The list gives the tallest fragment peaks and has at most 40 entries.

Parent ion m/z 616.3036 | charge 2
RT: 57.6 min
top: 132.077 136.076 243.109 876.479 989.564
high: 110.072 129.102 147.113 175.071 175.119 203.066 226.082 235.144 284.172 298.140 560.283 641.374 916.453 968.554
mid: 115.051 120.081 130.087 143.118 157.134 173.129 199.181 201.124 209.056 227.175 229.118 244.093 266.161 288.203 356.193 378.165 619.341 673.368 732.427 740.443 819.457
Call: DSLDQIFEHK
Match confidence: confident
Chemical formula: C54H82N14O19 | Cleavages seen: 6 of 9 | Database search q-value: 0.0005 | Measured neutral mass: 1230.593 Da
Matched peaks: 110.072: Imm-H | 120.081: Imm-F | 129.102: y1-H2O | 130.087: y1-NH3 | 147.113: y1 | 175.071: a2 | 203.066: b2 | 266.161: y2-H2O | 284.172: y2 | 298.140: b3-H2O | 560.283: y4 | 673.368: y5 | 916.453: y7

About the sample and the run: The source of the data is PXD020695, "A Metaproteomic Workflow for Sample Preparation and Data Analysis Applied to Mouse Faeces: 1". The sample: organism: mouse gut metagenome; material: faeces. The peptides result from digestion with trypsin. How were the spectra acquired? On Q Exactive HF, using HCD.